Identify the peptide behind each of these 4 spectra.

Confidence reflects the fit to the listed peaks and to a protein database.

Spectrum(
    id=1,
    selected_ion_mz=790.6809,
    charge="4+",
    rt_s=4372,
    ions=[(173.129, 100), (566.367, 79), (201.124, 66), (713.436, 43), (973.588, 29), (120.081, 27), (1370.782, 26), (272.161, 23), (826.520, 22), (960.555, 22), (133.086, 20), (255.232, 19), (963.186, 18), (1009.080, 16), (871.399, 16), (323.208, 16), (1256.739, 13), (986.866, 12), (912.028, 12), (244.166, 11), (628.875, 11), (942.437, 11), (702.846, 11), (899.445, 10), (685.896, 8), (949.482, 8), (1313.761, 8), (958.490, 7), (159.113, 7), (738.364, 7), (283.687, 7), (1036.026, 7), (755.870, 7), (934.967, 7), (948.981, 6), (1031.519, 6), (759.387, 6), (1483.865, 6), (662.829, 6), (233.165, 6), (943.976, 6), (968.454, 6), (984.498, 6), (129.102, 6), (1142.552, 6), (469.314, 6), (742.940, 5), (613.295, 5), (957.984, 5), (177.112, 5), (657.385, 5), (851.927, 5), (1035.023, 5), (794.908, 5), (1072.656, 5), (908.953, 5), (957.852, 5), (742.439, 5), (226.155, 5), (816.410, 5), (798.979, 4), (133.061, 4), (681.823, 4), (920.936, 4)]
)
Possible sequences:
  IPKPSTPPGSSC[+45.9877]PPGNILGGPSVFIFPPKPK (0.90)
Precursor neutral mass: 3158.694 Da
Ion assignments: Imm-F 120.08, y(1)-H2O 129.10, y(2)-H2O 226.16, y(2) 244.17, y(5)++ 283.69, int(PKP) 323.21, y(4) 469.31, y(5) 566.37, y(11)++ 628.88, y(12)++ 657.39, y(13)++ 685.90, y(6) 713.44, y(14)++ 742.44, y(14)++ isotope 742.94, y(15)++ 798.98, y(7) 826.52, y(8) 973.59, y(9) 1072.66, y(11) 1256.74, y(12) 1313.76, y(13) 1370.78, y(14) 1483.87

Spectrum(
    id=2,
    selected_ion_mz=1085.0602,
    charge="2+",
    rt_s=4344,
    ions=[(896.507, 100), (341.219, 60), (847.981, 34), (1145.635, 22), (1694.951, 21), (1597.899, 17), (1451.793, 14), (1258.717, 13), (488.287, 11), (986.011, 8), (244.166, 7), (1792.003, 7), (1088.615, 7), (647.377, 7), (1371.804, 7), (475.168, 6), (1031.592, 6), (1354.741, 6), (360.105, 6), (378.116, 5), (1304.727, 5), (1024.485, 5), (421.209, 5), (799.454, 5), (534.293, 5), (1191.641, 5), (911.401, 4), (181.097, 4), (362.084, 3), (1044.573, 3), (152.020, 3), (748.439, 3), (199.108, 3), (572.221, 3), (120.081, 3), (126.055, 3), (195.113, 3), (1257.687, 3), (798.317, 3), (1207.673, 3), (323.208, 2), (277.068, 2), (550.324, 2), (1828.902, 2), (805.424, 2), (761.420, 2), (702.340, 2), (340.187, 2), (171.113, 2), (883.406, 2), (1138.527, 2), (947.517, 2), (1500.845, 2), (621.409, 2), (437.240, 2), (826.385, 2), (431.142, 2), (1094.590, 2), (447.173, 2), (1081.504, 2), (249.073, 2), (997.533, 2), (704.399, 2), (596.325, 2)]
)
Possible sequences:
  VPPC[+45.9877]AAPDLLGGPSVFIFPPK picked at isotope +1 (0.90)
Precursor neutral mass: 2168.106 Da (M+1 peak)
Ion assignments: Imm-F 120.08, y(2) 244.17, y(3)-H2O 323.21, y(3) 341.22, y(4) 488.29, y(6) 748.44, y(9) 1031.59, y(10) 1088.62, y(11) 1145.64, y(12) 1258.72, y(13) 1371.80

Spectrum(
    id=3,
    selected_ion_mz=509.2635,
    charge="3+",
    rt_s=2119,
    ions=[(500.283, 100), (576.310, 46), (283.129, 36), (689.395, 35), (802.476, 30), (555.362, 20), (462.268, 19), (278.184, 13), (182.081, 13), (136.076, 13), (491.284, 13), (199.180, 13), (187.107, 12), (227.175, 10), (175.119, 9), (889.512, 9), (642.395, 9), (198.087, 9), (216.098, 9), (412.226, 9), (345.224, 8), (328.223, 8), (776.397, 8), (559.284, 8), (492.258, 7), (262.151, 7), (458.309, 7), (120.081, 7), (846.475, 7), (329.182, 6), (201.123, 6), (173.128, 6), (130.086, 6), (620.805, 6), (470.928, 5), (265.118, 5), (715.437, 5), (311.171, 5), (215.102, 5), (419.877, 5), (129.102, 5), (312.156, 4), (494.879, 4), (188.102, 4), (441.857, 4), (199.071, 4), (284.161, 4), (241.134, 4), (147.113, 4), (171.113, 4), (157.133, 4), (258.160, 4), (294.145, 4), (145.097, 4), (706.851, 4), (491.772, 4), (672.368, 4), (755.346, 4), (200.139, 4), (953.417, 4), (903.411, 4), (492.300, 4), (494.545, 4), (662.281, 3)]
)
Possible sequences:
  IAGHFNDESPLGLR (0.90)
Precursor neutral mass: 1524.769 Da
Ion assignments: Imm-F 120.08, a(2) 157.13, y(1) 175.12, y(5)++ 278.18, y(3) 345.22, y(4) 458.31, y(5) 555.36, y(6) 642.40, y(13)++ 706.85, b(7) 755.35, b(9)-H2O 953.42

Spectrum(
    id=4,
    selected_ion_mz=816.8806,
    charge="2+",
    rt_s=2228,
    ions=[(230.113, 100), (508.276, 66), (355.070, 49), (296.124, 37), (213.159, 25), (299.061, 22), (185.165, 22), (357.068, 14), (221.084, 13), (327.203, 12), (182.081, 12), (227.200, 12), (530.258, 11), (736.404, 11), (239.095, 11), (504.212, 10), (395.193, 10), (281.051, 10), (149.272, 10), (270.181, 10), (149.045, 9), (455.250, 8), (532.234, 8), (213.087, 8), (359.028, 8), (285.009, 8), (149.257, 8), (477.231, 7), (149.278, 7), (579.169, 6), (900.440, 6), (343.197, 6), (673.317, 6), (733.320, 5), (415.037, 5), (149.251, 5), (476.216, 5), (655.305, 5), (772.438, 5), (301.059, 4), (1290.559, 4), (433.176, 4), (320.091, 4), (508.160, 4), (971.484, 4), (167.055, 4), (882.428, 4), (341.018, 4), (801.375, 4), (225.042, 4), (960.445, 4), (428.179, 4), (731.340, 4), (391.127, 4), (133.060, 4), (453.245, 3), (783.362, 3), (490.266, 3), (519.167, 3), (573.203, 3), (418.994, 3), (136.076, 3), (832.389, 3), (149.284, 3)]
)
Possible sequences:
  ESTGAQVQVAGDM(+15.99)LPN (0.90)
Precursor neutral mass: 1631.747 Da
Ion assignments: y(1) 133.06, y(2)-NH3 213.09, y(2) 230.11, int(GDM(+15.99)) 320.09, int(VQV) 327.20, y(3) 343.20, int(AGDM(+15.99)) 391.13, b(5)-H2O 428.18, int(GDM(+15.99)L) 433.18, b(7)-H2O 655.31, b(7) 673.32, y(7) 733.32, b(8)-H2O 783.36, b(8) 801.38, y(8) 832.39, b(9)-H2O 882.43, b(9) 900.44, y(9) 960.45, b(10) 971.48, b(13) 1290.56

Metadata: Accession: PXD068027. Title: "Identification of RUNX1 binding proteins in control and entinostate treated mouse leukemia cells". Source species: Mus musculus. Nuclear lysate anti-RUNX1 immunoprecipitation; chloroform/methanol cleanup, DTT/iodoacetamide, trypsin digestion, C18 cleanup; nano-LC C18 50 cm, 155 min gradient. Digestion was done with trypsin. Fragmentation was carried out by HCD, with Orbitrap Fusion Lumos as the instrument.